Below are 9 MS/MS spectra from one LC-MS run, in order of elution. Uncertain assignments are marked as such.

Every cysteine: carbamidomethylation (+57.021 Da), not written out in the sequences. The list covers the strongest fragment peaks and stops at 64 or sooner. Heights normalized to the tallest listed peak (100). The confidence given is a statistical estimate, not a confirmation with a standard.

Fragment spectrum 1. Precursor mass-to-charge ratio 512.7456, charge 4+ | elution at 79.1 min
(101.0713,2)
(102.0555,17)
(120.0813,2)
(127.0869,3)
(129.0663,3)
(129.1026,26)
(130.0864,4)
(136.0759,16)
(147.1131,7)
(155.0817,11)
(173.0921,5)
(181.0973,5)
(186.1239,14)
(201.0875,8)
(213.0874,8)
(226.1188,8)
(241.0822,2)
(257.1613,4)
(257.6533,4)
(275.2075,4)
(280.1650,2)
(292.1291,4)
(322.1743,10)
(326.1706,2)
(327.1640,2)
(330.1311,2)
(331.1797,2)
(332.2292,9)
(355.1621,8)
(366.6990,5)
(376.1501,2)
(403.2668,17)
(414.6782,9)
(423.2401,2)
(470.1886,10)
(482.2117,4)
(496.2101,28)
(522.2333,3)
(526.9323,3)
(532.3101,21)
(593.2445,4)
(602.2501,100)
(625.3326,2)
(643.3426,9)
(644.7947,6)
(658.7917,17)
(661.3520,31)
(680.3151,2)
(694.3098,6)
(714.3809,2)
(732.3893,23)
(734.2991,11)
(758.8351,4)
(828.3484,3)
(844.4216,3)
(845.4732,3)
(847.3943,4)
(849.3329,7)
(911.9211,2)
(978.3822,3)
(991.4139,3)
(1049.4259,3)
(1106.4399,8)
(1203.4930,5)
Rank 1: PGAEN(deam)SRDYPDLAEEAGKK
Posterior probability: 0.99
Precursor error: +1.9 ppm; Measured neutral mass: 2046.953 Da
Fragment ions: 101.07 is internal GA-CO; 102.06 is E immonium; 127.09 is a2; 129.07 is internal GA; 129.10 is y1-H2O; 130.09 is y1-NH3; 136.08 is Y immonium; 147.11 is y1; 155.08 is b2; 173.09 is internal AE-CO; 186.12 is internal GK; 201.09 is internal AE; 213.09 is internal PD; 226.12 is b3; 257.16 is internal AGK; 257.65 is y5-H2O++; 275.21 is y2; 322.17 is y6-H2O++; 326.17 is internal PDL; 327.16 is a4; 330.13 is internal AEE; 331.18 is y6++; 332.23 is y3; 355.16 is b4; 366.70 is y7++; 376.15 is internal DYP; 403.27 is y4; 414.68 is b8++; 423.24 is y8++; 470.19 is b5; 496.21 is b9++; 522.23 is internal SRDY; 526.93 is y14+++; 532.31 is y5; 593.24 is b11-H2O++; 602.25 is b11++; 643.34 is y6-H2O; 658.79 is b12++; 661.35 is y6; 694.31 is b13++; 714.38 is y7-H2O; 732.39 is y7; 758.84 is b14++; 828.35 is b8; 845.47 is y8; 911.92 is y16++; 991.41 is b9; 1203.49 is b11

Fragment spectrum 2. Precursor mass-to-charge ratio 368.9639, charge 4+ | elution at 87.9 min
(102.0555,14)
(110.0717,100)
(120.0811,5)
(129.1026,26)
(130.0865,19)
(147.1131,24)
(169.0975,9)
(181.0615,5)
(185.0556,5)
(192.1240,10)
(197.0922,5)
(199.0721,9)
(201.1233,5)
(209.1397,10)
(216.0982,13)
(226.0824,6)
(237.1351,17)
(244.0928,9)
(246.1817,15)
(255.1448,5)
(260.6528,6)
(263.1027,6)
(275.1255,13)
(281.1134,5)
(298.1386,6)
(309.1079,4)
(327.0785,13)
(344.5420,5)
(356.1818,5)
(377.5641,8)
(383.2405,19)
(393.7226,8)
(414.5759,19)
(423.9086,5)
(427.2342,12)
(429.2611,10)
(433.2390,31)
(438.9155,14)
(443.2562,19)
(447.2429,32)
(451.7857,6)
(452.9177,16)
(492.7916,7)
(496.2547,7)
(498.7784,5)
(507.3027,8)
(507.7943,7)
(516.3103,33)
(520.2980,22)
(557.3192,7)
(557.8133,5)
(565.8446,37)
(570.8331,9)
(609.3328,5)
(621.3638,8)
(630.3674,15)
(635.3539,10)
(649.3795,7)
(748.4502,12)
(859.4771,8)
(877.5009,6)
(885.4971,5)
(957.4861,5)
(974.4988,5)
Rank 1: VNEVERLIHHVK
Posterior probability: 0.99
Precursor error: +0.4 ppm; Measured neutral mass: 1471.826 Da
Fragment ions: 102.06 is E immonium; 110.07 is H immonium; 129.10 is y1-H2O; 130.09 is y1-NH3; 147.11 is y1; 192.12 is y3++; 197.09 is b2-NH3; 209.14 is internal HV-CO; 216.10 is internal NE-CO; 226.08 is internal NE-H2O; 237.14 is internal HV; 244.09 is internal NE; 246.18 is y2; 260.65 is y4++; 275.13 is internal HH; 344.54 is y8+++; 377.56 is y9+++; 383.24 is y3; 451.79 is y7++; 507.30 is y8-H2O++; 507.79 is y8-NH3++; 516.31 is y8++; 520.30 is y4; 565.84 is y9++; 621.36 is y10-H2O++; 630.37 is y10++

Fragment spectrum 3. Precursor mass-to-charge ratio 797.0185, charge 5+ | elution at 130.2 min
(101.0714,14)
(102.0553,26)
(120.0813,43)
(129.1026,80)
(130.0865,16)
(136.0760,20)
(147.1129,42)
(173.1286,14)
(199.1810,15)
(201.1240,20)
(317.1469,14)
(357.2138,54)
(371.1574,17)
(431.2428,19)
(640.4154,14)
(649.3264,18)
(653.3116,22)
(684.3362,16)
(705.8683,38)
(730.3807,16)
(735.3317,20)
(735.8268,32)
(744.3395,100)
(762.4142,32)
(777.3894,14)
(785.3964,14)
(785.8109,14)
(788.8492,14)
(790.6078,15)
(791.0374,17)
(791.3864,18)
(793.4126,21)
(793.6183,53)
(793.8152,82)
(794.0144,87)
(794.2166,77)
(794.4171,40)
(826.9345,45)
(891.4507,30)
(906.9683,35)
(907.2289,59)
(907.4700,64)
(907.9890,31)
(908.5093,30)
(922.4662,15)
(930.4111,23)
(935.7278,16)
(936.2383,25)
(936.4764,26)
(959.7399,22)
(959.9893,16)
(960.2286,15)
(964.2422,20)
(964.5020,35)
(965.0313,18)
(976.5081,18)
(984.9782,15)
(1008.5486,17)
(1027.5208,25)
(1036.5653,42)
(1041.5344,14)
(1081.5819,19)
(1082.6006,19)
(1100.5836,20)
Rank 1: KLDPAQSASRENLLEEQGSIALRQEQIDN(deam)QTRITK
Posterior probability: 0.45
Could also be: KLDPAQSASRENLLEEQGSIALRQEQIDNQ(deam)TRITK, probability 0.40
Measured neutral mass: 3980.056 Da
Fragment ions (best match): 101.07 is Q immonium; 102.06 is E immonium; 129.10 is y1-H2O; 130.09 is y1-NH3; 147.11 is y1; 357.21 is b3; 431.24 is y7++; 649.33 is b12++; 705.87 is b13++; 762.41 is b14++; 793.41 is precursor-H2O^5; 793.62 is precursor-NH3^5; 793.82 is precursor-NH3^5 isotope; 794.01 is precursor-NH3^5 2nd isotope; 794.22 is precursor-NH3^5 3rd isotope; 826.93 is b15++; 891.45 is b16++; 907.99 is y15++; 976.51 is y8; 1027.52 is b19++; 1036.57 is y18++; 1100.58 is y19++

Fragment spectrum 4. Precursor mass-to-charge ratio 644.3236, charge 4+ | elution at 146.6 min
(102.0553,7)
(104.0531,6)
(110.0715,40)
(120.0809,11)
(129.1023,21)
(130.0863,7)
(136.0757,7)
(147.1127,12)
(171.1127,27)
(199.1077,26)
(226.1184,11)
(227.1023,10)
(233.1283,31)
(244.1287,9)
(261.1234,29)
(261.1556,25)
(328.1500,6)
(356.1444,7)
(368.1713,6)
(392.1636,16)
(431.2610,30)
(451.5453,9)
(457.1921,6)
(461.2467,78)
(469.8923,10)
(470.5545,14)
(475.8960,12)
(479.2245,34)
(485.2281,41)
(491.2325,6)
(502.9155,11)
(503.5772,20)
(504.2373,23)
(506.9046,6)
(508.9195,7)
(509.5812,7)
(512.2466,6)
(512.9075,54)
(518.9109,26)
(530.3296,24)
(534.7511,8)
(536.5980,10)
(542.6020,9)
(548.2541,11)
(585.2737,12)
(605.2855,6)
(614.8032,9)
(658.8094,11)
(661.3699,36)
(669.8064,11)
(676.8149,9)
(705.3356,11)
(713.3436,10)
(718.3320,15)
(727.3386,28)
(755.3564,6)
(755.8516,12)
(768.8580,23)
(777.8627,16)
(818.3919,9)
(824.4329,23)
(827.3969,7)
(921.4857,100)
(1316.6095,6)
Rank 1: TPEELQAERN(deam)FHTVPYMVGINK
Posterior probability: 0.50
Could also be: TPEELQ(deam)AERNFHTVPYMVGINK, probability 0.50
Measured neutral mass: 2573.265 Da
Fragment ions (best match): 102.06 is E immonium; 104.05 is M immonium; 110.07 is H immonium; 120.08 is F immonium; 129.10 is y1-H2O; 130.09 is y1-NH3; 136.08 is Y immonium; 147.11 is y1; 171.11 is a2; 199.11 is b2; 227.10 is internal PE; 233.13 is internal PY-CO; 244.13 is y2-NH3; 261.12 is internal PY; 261.16 is y2; 328.15 is b3; 356.14 is internal PEE; 392.16 is internal PYM; 431.26 is y4; 457.19 is b4; 461.25 is y8++; 485.23 is b12+++; 491.23 is internal VPYM; 518.91 is b13+++; 530.33 is y5; 548.25 is internal PYMVG; 585.27 is b10++; 658.81 is b11++; 661.37 is y6; 718.33 is b12-H2O++; 727.34 is b12++; 768.86 is b13-H2O++; 777.86 is b13++; 818.39 is b14-H2O++; 824.43 is y7; 827.40 is b14++; 921.49 is y8; 1316.61 is b11

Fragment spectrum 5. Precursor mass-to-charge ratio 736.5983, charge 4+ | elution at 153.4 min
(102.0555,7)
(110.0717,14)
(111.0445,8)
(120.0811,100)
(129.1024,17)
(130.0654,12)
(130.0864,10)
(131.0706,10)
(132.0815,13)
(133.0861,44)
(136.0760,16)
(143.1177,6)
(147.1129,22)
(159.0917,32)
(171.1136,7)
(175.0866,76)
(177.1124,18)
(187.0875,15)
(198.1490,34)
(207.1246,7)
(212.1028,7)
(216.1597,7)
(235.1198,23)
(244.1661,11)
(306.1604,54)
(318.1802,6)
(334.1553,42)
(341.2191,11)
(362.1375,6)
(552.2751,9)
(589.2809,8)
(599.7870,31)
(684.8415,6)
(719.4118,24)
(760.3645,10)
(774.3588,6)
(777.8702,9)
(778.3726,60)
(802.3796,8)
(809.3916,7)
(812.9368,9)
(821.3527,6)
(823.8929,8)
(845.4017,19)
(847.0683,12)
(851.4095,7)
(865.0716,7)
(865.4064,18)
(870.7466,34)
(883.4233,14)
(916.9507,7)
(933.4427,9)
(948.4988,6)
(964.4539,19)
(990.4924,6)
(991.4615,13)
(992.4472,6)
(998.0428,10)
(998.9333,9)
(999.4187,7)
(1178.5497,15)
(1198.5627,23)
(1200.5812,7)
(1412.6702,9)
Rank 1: FWANFARNGNPNGEGLPHWPEYNQK
Posterior probability: 0.90
Precursor error: +0.1 ppm; Measured neutral mass: 2942.364 Da
Fragment ions: 102.06 is E immonium; 110.07 is H immonium; 120.08 is F immonium; 129.10 is y1-H2O; 130.09 is y1-NH3; 136.08 is Y immonium; 143.12 is internal GL-CO; 147.11 is y1; 159.09 is W immonium; 171.11 is internal GL; 207.12 is internal PH-CO; 212.10 is internal NP; 235.12 is internal PH; 306.16 is a2; 334.16 is b2; 552.28 is y4; 589.28 is y15+++; 599.79 is y9++; 684.84 is y11++; 760.36 is y6-H2O; 777.87 is y13++; 778.37 is y6; 847.07 is y22+++; 870.75 is y23+++; 883.42 is y15++; 964.45 is y7; 1178.55 is b10; 1198.56 is y9

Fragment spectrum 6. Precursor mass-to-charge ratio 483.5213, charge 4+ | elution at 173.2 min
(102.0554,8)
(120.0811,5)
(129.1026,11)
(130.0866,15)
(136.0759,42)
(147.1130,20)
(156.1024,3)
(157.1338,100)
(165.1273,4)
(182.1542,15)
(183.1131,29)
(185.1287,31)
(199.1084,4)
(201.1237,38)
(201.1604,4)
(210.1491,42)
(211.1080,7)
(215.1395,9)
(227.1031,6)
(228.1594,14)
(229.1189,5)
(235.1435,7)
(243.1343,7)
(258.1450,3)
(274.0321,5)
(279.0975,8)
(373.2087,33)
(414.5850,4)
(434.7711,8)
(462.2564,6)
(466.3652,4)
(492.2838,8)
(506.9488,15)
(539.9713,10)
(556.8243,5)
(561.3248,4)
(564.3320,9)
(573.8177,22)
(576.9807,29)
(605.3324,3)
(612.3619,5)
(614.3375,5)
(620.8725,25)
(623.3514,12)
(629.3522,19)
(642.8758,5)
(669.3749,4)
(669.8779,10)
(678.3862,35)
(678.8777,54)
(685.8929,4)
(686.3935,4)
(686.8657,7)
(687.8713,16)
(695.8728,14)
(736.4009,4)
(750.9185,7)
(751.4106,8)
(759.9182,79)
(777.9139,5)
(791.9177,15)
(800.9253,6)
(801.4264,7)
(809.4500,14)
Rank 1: ALEVYDLIRTIRDPEK
Posterior probability: 0.99
Precursor error: +1.9 ppm; Measured neutral mass: 1930.056 Da
Fragment ions: 102.06 is E immonium; 129.10 is y1-H2O; 130.09 is y1-NH3; 136.08 is Y immonium; 147.11 is y1; 157.13 is a2; 185.13 is b2; 199.11 is internal PE-CO; 201.12 is internal EV-CO; 211.11 is internal EV-H2O; 215.14 is internal TI; 227.10 is internal PE; 229.12 is internal EV; 243.13 is internal LE; 258.15 is y2-H2O; 279.10 is internal YD; 373.21 is y3; 506.95 is y12+++; 539.97 is y13+++; 564.33 is y9++; 612.36 is y10-NH3++; 620.87 is y10++; 669.37 is y11-H2O++; 669.88 is y11-NH3++; 678.39 is y11++; 750.92 is y12-H2O++; 751.41 is y12-NH3++; 759.92 is y12++; 809.45 is y13++

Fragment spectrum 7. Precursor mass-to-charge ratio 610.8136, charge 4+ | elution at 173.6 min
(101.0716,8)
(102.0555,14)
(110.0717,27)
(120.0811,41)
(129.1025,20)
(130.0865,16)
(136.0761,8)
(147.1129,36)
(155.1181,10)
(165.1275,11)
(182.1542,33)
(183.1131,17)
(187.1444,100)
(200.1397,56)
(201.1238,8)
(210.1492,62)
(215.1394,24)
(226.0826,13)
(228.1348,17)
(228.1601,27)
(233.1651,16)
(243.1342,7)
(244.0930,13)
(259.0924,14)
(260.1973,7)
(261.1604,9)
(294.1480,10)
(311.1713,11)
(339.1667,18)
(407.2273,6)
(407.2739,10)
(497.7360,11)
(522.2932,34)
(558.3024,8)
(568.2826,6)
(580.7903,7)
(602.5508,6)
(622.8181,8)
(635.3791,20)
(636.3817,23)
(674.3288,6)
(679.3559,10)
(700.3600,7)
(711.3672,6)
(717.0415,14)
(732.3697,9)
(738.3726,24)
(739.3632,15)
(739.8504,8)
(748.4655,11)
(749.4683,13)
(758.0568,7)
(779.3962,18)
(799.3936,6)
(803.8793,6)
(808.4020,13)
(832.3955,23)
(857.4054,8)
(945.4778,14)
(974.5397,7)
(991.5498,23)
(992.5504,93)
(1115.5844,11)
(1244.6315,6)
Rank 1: NLNDEILDRIIHHTSFEVM(ox)K
Posterior probability: 0.90
Precursor error: +1.5 ppm; Measured neutral mass: 2439.225 Da
Fragment ions: 102.06 is E immonium; 110.07 is H immonium; 120.08 is F immonium; 129.10 is y1-H2O; 130.09 is y1-NH3; 147.11 is y1; 200.14 is a2; 228.13 is b2; 294.15 is y2; 497.74 is y8++; 622.82 is y10++; 679.36 is y11++; 700.36 is y17+++; 738.37 is y18+++; 857.41 is y7; 1244.63 is y10

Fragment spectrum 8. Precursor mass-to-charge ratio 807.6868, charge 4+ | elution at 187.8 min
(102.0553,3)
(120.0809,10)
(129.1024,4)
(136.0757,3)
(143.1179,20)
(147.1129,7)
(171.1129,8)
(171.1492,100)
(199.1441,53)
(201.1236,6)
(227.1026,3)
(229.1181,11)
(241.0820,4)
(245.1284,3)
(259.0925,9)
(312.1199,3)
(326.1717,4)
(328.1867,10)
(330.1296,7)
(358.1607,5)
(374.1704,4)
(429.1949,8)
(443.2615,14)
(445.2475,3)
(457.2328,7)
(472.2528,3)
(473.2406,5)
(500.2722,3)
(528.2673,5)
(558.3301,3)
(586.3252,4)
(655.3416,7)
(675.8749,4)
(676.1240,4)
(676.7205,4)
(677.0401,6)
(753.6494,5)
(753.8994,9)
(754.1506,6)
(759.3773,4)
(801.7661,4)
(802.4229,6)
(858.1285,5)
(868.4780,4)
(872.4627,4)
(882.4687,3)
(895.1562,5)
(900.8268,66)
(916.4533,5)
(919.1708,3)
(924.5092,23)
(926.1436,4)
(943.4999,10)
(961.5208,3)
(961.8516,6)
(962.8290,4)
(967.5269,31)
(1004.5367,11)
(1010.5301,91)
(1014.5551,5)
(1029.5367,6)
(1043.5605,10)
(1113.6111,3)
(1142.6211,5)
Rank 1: VVEEAPSIFLDAETRRAMGEQAVALARAVK
Posterior probability: 0.90
Precursor error: +1.5 ppm; Measured neutral mass: 3226.718 Da
Fragment ions: 102.06 is E immonium; 120.08 is F immonium; 129.10 is y1-H2O; 143.12 is internal AV-CO; 147.11 is y1; 171.11 is internal AV; 171.15 is a2; 199.14 is b2; 201.12 is internal SI; 229.12 is internal VE; 241.08 is internal EE-H2O; 259.09 is internal EE; 312.12 is internal EEA-H2O; 328.19 is b3; 330.13 is internal EEA; 358.16 is internal VEE; 445.25 is internal PSIF; 457.23 is b4; 500.27 is a5; 528.27 is b5; 558.33 is internal PSIFL; 676.72 is y19+++; 801.77 is y22+++; 868.48 is y24+++; 900.83 is y25+++; 924.51 is y26+++; 967.53 is y27+++; 1010.53 is y28+++; 1014.56 is y19++; 1043.56 is y29+++
Probably co-isolated: FPEVIINFPDPAQK (2+, m/z 807.93): 245.13 is b2; 374.17 is b3; 443.26 is y4; 473.24 is b4; 586.33 is b5; 655.34 is y6; 916.45 is y8; 1029.54 is y9; 1142.62 is y10

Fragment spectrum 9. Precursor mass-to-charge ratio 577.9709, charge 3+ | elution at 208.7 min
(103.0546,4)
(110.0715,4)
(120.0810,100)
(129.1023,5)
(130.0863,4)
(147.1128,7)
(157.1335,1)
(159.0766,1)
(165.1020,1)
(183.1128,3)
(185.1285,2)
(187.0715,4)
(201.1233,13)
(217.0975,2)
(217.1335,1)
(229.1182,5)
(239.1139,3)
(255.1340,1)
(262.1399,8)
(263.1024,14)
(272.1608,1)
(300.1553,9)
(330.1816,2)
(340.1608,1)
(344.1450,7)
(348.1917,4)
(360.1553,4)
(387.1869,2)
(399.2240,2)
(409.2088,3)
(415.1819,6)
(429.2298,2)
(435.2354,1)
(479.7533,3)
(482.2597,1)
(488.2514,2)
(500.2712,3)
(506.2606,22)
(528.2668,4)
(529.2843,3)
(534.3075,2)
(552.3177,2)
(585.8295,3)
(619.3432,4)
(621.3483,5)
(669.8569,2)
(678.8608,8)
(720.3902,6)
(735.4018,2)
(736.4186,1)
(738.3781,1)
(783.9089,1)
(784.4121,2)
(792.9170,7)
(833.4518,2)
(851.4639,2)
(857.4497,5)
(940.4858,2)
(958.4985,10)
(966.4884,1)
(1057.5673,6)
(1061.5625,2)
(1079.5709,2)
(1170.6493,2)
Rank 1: FN(deam)LDALVTHTLPFDK
Posterior probability: 0.99
Precursor error: +1.7 ppm; Measured neutral mass: 1730.891 Da
Fragment ions: 110.07 is H immonium; 120.08 is F immonium; 129.10 is y1-H2O; 130.09 is y1-NH3; 147.11 is y1; 157.13 is internal AL-CO; 159.08 is internal DA-CO; 183.11 is internal VT-H2O; 185.13 is internal AL; 187.07 is internal DA; 201.12 is internal VT; 229.12 is internal N(deam)L; 239.11 is internal TH; 262.14 is y2; 263.10 is b2; 300.16 is internal LDA; 340.16 is internal THT; 344.15 is internal N(deam)LD; 348.19 is a3; 360.16 is internal PFD; 399.22 is internal DALV; 409.21 is y3; 415.18 is internal N(deam)LDA; 429.23 is y7++; 479.75 is y8++; 488.25 is y4-H2O; 506.26 is y4; 529.28 is y9++; 585.83 is y10++; 619.34 is y5; 621.35 is y11++; 669.86 is y12-H2O++; 678.86 is y12++; 720.39 is y6; 735.40 is y13++; 783.91 is y14-H2O++; 784.41 is y14-H2O++ isotope; 792.92 is y14++; 857.45 is y7; 940.49 is y8-H2O; 958.50 is y8; 1057.57 is y9; 1170.65 is y10

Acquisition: The sample derives from Homo sapiens. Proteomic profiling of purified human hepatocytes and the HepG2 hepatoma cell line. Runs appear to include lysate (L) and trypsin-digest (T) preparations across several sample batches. Conditions of this sample: method: Q Exactive, LC-MS/MS. The enzyme used for digestion was trypsin. Fragmented by HCD.